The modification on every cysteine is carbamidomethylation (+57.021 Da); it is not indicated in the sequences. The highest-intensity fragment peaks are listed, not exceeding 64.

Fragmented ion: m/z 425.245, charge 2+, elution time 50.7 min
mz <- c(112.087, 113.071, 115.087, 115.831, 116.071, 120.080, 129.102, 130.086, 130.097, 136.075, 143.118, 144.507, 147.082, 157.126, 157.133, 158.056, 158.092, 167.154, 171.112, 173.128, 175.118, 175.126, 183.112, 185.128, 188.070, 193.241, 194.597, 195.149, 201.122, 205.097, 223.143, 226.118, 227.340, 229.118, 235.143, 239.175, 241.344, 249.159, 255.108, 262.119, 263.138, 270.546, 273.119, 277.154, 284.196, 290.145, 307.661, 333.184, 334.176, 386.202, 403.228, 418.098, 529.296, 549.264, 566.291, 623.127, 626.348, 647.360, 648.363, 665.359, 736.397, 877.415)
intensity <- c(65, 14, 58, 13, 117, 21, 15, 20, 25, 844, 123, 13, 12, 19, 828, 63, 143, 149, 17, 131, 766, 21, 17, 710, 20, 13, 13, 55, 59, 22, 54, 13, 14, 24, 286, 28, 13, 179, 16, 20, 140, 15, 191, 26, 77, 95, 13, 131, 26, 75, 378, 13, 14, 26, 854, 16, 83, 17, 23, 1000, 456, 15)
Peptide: LAVYIDR
Probability correct: 0.99
Modified residues: none | Chemical formula: C39H64N10O11 | Calculated mass: 848.4756 Da | Backbone bonds with an ion: 6 of 6 | Observed mass: 848.475 Da | Order not shown by the fragments: none
What each peak is: 112.087 is imm(R-NH3), 136.075 is imm(Y), 143.118 is internal AV-CO, 157.133 is a2, 158.092 is y1-NH3, 171.112 is internal AV, 175.118 is y1, 185.128 is b2, 201.122 is internal ID-CO, 229.118 is internal ID, 235.143 is internal VY-CO, 249.159 is internal YI-CO, 263.138 is internal VY, 273.119 is y2-NH3, 277.154 is internal YI, 284.196 is b3, 290.145 is y2, 333.184 is y5 2+, 334.176 is internal AVY, 386.202 is y3-NH3, 403.228 is y3, 549.264 is y4-NH3, 566.291 is y4, 665.359 is y5, 736.397 is y6

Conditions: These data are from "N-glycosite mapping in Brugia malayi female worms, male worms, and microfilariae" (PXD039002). Taxon: Brugia malayi. Sample details: material: whole worms; time: adult female; treatment: PNGase F deglycosylation in 18O water; extract: total tryptic peptides (no enrichment). Enzymatic digestion was performed using trypsin. Instrument and fragmentation method: Q Exactive, HCD.